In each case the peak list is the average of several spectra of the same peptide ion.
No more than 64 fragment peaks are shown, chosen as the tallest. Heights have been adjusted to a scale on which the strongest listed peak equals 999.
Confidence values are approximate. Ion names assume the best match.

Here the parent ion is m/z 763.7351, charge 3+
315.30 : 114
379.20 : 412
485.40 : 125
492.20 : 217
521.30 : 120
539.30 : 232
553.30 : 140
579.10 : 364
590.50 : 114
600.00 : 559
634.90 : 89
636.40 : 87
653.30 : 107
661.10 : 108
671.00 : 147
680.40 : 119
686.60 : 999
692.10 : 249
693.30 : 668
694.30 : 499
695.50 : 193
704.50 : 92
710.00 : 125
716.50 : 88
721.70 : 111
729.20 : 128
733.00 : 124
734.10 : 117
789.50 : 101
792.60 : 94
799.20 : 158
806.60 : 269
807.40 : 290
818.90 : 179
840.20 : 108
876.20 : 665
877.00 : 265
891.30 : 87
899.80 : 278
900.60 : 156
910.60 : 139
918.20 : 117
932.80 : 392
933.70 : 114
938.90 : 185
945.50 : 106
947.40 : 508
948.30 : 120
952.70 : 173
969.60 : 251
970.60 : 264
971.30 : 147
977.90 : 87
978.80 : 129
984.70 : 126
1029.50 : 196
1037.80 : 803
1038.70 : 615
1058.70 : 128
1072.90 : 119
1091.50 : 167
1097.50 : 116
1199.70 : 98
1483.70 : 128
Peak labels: y(3)+ +GM[+15.9949]R (379.20), y(4)+ +L (492.20), y(5)+ +S (579.10), y(6)+ +N (693.30), y(8)+ +YI (969.60), y(8)++ (485.40), y(9)+ +Q (1097.50), y(10)++ +T (600.00), y(14)++ (818.90), y(15)++ +N (876.20), y(16)++ +I (932.80), y(18)++ +PL (1037.80), b(6)+ (539.30), b(7)+ +N (653.30), b(11)+ (1091.50), b(13)++ +TQ (661.10), b(14)+ +Y (1483.70), b(15)++ +I (799.20), b(17)++ +NS (899.80), b(19)++ +LG (984.70), b(6)-H2O+ (521.30)
Rank 1: GSAPLINDPLLTQYINSLGM[+15.9949]R (prob. 0.99)
Modifications: oxidation on M20
Monoisotopic mass: 2288.1835 Da
Bonds covered: 13 of 20
Protein's organism: Escherichia coli
Order taken from the database: G1-A3, P4-L5, D8-L11, M20-R21

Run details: The origin of the sample is Escherichia coli. The fragmentation method was CID. Low-resolution MS/MS; allow 0.5 m/z on fragment masses.